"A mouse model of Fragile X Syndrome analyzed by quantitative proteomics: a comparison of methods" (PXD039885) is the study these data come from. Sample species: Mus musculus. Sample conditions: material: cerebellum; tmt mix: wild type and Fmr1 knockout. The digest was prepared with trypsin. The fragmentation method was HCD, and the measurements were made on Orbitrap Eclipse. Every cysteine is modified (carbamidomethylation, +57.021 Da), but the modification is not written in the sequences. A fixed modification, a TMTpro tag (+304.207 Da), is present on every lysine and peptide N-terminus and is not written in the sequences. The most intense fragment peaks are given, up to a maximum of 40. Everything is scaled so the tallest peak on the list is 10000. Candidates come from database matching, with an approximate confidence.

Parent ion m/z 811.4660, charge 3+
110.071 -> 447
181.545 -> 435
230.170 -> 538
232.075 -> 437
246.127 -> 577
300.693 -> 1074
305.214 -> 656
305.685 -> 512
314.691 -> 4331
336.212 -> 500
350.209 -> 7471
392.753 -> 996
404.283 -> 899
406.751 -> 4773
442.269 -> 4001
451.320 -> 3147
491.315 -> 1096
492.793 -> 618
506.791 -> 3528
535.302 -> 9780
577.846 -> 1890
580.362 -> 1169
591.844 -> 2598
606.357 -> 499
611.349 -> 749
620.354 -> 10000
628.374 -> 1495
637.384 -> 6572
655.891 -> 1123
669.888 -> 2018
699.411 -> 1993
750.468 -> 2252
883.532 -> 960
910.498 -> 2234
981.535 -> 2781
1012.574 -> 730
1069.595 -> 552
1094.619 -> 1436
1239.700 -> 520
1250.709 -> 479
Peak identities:
* 451.320 = y1
* 580.362 = y2
* 637.384 = y3
* 750.468 = y4
* 910.498 = y5
* 981.535 = y6
* 1094.619 = y7
* 1250.709 = y9
* 404.283 = b1
* 491.315 = b2
* 628.374 = b3
* 314.691 = b3++
* 699.411 = b4
* 350.209 = b4++
* 406.751 = b5++
* 883.532 = b6
* 442.269 = b6++
* 1012.574 = b7
* 506.791 = b7++
* 1069.595 = b8
* 535.302 = b8++
* 591.844 = b9++
* 1239.700 = b10
* 620.354 = b10++
* 669.888 = b11++
* 305.685 = b3-H2O++
* 611.349 = b10-H2O++
* 232.075 = int(AC)
* 110.071 = imm(H)
* 305.214 = intact tag
Candidates:
- VSHALAEGLGVIACIGEK, 99%
Molecular formula: C95[13C]14H184N24[15N]4O31S; Monoisotopic mass: 2431.3754 Da; Mass error: +0.3 ppm; Matched intensity: 91%; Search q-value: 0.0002; Protein: Triosephosphate isomerase (Tpi1, P17751); Position in protein: 114-131; Organism: Mus musculus; Precursor neutral mass: 2431.376 Da; Residues the ladder does not order: none